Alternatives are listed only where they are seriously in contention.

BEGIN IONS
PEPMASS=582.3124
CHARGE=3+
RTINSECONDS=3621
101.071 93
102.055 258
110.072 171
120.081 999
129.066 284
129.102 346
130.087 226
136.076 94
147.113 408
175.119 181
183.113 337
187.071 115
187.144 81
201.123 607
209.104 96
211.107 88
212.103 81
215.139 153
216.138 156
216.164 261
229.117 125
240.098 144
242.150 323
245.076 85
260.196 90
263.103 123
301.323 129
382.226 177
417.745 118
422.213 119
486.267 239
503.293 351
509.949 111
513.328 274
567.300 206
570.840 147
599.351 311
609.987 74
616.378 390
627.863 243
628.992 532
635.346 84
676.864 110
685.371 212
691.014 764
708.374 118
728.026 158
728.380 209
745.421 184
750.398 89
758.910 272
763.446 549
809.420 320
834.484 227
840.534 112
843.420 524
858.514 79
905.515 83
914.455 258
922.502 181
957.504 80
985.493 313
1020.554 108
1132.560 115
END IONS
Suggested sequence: EVFDNDGKPRVDILK [99%]
Chemical formula: C77H125N21O25; Calculated mass: 1743.9155 Da; Precursor mass error: -0.1 ppm; Bonds covered: 9 of 14; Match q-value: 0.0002; Species: Mus musculus; Neutral mass: 1743.915 Da
Ion assignments:
- imm. F, 120.081
- a2, 201.123
- y1, 147.113
- y1-H2O, 129.102
- y9++, 513.328
- y13++, 758.910
- a1, 102.055
- y11++, 627.863
- y1-NH3, 130.087
- y12++, 685.371
- y10++, 570.840
- b2, 229.117
- y7, 840.534
- y12-NH3++, 676.864
- y2, 260.196
- y13-NH3++, 750.398
- b2-H2O, 211.107
- y3++, 187.144
Likely also present: GAILTTM(ox)LATR (2+, m/z 582.33): b2 129.066, y1 175.119, b3 242.150, y6 708.374, y7 809.420, y8 922.502

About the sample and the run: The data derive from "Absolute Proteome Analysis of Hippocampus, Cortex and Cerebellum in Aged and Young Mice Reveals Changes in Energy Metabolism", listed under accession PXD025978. Species sampled: Mus musculus. The sample: strain: C57BL/10J; extract: SDS lysate, MED FASP LysC and trypsin digest. The protease used was trypsin. Fragmentation was carried out by HCD, with Q Exactive HF as the instrument.